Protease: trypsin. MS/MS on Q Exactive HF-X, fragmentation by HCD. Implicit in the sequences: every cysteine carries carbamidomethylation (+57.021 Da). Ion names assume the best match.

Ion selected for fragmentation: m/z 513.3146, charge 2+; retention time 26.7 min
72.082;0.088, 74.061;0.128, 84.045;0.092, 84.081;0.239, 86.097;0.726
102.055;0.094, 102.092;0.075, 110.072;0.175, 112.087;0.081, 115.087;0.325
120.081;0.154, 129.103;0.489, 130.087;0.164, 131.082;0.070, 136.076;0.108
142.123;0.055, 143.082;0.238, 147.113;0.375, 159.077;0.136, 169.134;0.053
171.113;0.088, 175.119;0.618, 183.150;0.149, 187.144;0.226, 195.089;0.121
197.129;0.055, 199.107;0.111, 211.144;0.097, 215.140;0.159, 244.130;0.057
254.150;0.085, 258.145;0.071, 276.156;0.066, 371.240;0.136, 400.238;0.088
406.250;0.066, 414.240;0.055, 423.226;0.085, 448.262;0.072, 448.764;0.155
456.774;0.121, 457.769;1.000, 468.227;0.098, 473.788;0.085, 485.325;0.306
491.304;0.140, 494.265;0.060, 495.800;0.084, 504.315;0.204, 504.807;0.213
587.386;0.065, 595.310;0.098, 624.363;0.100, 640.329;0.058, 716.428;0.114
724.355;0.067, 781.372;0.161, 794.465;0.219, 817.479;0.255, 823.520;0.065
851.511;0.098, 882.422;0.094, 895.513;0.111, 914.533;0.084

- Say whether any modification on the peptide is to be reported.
  No.

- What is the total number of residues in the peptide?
  Length: 9 residues.

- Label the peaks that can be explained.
  175.119,y(1)+
371.240,y(3)+
406.250,y(7)++
456.774,y(8)++
215.140,b(2)+
851.511,b(8)+
624.363,y(5)-NH3+
794.465,y(7)-NH3+
895.513,y(8)-NH3+
448.262,y(8)-NH3++
197.129,b(2)-H2O+
254.150,b(3)-H2O+
187.144,a(2)+
823.520,a(8)+
504.315,p-H2O++
504.807,p-NH3++
72.082,immonium V
74.061,immonium T
86.097,immonium L/I
112.087,immonium R-NH3

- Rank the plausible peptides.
  LTGLNRPVR [99%]
Probably co-isolated: LPTEAQLKK, 2+, precursor 514.31. Ions: y(1)+ 147.113, b(2)+ 211.144, y(5)+ 587.386, b(6)+ 640.329, y(6)+ 716.428, y(7)+ 817.479, y(8)+ 914.533